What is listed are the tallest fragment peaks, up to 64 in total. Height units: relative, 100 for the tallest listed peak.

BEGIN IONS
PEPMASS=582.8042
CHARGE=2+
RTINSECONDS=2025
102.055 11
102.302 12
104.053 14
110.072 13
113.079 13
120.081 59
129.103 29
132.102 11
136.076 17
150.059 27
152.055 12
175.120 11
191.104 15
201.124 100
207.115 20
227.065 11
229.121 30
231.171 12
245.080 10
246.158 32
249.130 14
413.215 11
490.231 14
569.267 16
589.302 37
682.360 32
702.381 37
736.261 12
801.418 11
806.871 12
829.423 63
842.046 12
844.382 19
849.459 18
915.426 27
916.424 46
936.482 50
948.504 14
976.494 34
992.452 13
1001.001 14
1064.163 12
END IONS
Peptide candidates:
* DISFLVEDAR	99%
Chemical formula: C51H81N13O18; Precursor error: +9.9 ppm; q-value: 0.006; Protein match: Citrate lyase subunit beta / citryl-CoA lyase (SAMN02745219_00139, A0A1M6AGQ1); Position in protein: 198-207; Stretches of unproven order: D1-I2, E7-D8
Fragment annotation: y1 = 175.120 | y2 = 246.158 | y4 = 490.231 | y5 = 589.302 | y6 = 702.381 | y7 = 849.459 | y8 = 936.482 | b2 = 229.121 | a2 = 201.124 | imm(E) = 102.055 | imm(F) = 120.081

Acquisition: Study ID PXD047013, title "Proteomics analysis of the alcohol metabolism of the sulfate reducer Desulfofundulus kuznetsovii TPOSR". organism=Desulfofundulus sp. TPOSR. Cell pellets sonicated in Tris-HCl, reduced (DTT), denatured (urea), alkylated (acrylamide), protein aggregation capture on magnetic beads, trypsin digestion, C8 cleanup; nanoLC C18 50 min gradient, Orbitrap Exploris 480 MS/MS, label-free quantification. Experimental condition: strain: TPOSR (DSM 110707); genome: GCF_011393055.1; material: cells; treatment: methanol (20 mM) as electron donor; time: mid-exponential phase. Digested with trypsin. The mass spectrometer used was Orbitrap Exploris 480, with HCD as the fragmentation method.